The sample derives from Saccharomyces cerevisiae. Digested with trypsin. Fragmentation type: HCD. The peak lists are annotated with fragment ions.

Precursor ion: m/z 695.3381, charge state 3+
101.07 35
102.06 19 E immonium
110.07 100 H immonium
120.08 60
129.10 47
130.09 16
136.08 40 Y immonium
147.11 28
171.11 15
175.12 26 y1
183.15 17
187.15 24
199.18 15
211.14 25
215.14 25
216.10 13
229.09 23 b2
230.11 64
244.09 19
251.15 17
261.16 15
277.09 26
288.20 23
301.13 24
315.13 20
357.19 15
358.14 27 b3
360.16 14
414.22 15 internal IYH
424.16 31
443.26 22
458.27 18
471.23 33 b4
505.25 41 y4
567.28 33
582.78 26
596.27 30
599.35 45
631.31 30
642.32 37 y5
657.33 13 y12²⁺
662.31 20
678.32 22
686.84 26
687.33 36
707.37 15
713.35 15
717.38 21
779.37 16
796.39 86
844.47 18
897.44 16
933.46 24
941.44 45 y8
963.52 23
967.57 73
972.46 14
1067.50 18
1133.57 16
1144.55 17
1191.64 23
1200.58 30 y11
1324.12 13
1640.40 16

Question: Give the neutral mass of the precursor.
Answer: The neutral mass is 2082.992 Da, from (m/z − 1.00728) × 3.

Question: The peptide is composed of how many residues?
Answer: Peptide length = 18 residues.

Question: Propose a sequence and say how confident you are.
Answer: NNEIYHISATPAMHWSGR (90%)

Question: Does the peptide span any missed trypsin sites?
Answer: Missed cleavages: none.

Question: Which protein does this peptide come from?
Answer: N-acyl-phosphatidylethanolamine-hydrolyzing phospholipase D, mitochondrial (FMP30, Q02883), residues 319 to 336.

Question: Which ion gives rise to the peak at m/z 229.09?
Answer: That's b2 at m/z 229.09, in other words the first 2 residues (NN), charge 1+.

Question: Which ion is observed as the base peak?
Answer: The signal at m/z 110.07 is annotated H immonium: the immonium ion of histidine.